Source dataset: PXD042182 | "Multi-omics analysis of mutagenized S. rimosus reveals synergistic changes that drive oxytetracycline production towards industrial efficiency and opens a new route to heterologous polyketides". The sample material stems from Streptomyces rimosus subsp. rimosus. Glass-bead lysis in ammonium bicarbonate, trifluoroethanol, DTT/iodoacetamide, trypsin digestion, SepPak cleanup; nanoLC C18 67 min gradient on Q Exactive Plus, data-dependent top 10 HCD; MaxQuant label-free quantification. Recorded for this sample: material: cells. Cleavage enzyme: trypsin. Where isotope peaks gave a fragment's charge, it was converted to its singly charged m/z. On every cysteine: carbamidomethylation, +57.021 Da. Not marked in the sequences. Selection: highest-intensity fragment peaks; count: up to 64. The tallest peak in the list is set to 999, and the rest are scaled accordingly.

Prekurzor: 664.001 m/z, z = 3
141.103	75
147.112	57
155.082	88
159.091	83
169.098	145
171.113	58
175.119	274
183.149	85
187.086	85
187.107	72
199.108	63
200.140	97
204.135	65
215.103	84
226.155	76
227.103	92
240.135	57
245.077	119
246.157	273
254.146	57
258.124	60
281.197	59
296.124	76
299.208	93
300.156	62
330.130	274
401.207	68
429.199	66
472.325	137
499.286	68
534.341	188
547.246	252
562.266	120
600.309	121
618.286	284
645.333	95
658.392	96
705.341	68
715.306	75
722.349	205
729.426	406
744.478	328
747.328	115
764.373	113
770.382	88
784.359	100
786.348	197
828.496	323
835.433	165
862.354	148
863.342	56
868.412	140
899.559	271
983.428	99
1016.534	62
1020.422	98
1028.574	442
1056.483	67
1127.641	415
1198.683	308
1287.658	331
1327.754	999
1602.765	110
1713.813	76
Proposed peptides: {"VLLHAPLPESADEAGEDAR": "99%"}
PTMs: none
Elemental formula: C85H136N24O31
Calculated monoisotopic mass: 1988.9803 Da
Intensity explained: 20%
Residues whose order the peaks leave open: V1-A5, P6-L7, P8-E9, S10-A11, G15-D17
Fragment annotation:
175.119	y1
246.157	y2
534.341	b5
547.246	y5
618.286	y6
744.478	b7
747.328	y7
862.354	y8
1020.422	y10